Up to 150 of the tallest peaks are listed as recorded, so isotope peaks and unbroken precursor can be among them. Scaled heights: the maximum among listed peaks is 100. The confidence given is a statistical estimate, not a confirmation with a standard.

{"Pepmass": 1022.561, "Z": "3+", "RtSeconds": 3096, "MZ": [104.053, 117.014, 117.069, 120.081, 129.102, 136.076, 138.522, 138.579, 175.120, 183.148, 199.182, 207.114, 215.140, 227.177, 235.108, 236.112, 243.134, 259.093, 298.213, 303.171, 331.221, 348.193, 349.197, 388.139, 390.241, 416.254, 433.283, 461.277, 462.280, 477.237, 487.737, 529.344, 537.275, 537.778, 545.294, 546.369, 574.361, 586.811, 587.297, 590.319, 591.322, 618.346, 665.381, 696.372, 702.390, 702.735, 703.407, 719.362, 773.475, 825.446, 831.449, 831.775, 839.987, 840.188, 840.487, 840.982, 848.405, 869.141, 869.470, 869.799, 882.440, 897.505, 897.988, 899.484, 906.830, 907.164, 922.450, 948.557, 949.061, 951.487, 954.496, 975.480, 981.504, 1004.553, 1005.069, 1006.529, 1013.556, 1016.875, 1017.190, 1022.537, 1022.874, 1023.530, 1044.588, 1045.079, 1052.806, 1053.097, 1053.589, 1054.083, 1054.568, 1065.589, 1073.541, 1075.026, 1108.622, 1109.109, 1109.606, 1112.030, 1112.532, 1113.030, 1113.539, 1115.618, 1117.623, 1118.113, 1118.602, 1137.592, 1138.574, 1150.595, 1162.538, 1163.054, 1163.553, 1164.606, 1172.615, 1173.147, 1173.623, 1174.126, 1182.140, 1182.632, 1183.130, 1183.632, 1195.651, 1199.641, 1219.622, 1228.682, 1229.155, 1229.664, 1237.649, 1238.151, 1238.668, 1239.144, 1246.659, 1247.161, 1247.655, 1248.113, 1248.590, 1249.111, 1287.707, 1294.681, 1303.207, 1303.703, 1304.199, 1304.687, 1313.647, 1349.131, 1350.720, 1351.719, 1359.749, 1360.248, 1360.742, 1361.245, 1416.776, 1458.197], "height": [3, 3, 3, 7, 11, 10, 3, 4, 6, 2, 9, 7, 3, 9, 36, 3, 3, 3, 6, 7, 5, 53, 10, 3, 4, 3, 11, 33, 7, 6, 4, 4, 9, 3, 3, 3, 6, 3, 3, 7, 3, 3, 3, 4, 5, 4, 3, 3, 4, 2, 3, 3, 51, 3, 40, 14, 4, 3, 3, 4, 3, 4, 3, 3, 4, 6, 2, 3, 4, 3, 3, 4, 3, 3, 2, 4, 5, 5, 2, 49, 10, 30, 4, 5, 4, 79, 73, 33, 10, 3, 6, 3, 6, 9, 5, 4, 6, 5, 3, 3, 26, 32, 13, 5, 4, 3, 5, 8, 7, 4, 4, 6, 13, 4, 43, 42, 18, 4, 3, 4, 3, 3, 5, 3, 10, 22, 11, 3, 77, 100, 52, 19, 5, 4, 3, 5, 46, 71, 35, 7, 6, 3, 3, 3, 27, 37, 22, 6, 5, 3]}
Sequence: YAILIEEEPTLDHVLSLNIESILERR (prob. 99%)
Chemical formula: C137H225N35O44 | Calculated mass: 3064.6445 Da | Matched intensity: 71% | Protein's organism: Methanococcus maripaludis | Residues whose order the peaks leave open: Y1-A2, P9-L11, H13-L15, S16-E20, S21-E24
Annotation:
y21++ M+1: 1247.16
y18++: 1053.10
y21++: 1246.66
y18++ M+1: 1053.59
y22++ M+1: 1303.70
b3: 348.19
y21++ M+2: 1247.66
y14++: 839.99
y22++: 1303.21
y20++: 1182.14
y20++ M+1: 1182.63
y14++ M+1: 840.49
y23++ M+1: 1360.25
b2: 235.11
y22++ M+2: 1304.20
b4: 461.28
y18++ M+2: 1054.08
y23++: 1359.75
y19++: 1117.62
b22-H2O++: 1238.15
y23++ M+2: 1360.74
y20++ M+2: 1183.13
y14++ M+2: 840.98
y20-NH3++: 1173.62
a4: 433.28
b22-NH3++: 1238.67
immonium Y: 136.08
y21-H2O++: 1237.65
b3 M+1: 349.20
y19-NH3++: 1109.11
internal-IL: 227.18
internal-IL-CO: 199.18
b4 M+1: 462.28
a2: 207.11
internal-AIL: 298.21
y23++ M+3: 1361.25
y19-H2O++: 1108.62
y23+++ M+1: 907.16
y1: 175.12
y20-H2O++: 1173.15
b5: 574.36
y2: 331.22
p-NH3+++: 1016.88
y19-NH3++ M+1: 1109.61
y6: 773.48
y20++ M+3: 1183.63
y20-NH3++ M+1: 1174.13
y18-NH3++: 1044.59
y23+++: 906.83
y15++: 897.51
a5: 546.37
internal-TL: 215.14
internal-EE: 259.09
internal-IE: 243.13
b6: 703.41
internal-EEE: 388.14
y11++: 665.38
b2 M+1: 236.11

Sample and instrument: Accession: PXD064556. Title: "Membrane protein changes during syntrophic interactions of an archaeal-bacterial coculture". Species listed for the study: Nitratidesulfovibrio vulgaris str. Hildenborough and Methanococcus maripaludis S2. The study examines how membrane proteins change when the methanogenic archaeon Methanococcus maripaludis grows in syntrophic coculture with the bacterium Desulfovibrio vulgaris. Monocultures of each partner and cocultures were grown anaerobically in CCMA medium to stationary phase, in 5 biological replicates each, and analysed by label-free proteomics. Sample details: treatment: monoculture; material: whole cells; medium: CCMA medium, anaerobic, 37 °C; time: stationary phase. The digest was prepared with trypsin. The mass spectrometer used was Orbitrap Exploris 480, with HCD as the fragmentation method.